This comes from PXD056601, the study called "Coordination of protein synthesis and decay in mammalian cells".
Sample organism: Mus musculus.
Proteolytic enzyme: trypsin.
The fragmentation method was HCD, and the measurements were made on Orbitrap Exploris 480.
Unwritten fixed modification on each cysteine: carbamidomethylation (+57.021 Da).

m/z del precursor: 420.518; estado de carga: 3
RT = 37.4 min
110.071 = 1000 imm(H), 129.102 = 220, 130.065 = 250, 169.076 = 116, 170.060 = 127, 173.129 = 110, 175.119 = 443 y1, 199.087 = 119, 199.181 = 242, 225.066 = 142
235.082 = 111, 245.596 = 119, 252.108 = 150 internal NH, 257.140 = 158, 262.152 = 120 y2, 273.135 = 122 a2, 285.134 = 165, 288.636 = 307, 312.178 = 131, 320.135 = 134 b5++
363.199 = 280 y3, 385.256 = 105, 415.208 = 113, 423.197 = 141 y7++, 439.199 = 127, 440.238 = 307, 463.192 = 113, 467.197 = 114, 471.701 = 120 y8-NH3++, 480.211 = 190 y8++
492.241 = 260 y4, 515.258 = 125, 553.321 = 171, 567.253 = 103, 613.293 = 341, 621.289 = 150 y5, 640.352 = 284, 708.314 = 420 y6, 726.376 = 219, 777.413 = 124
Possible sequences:
1. NWNHSEETSR, near certain, 99%
Mods: none
Calculated monoisotopic mass: 1258.5327 Da
Matched intensity: 44%
Bond coverage: 8 of 9
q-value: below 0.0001
From protein: Vinexin (Sorbs3, Q9R1Z8)
Species: Mus musculus
Residues whose order the peaks leave open: N1-W2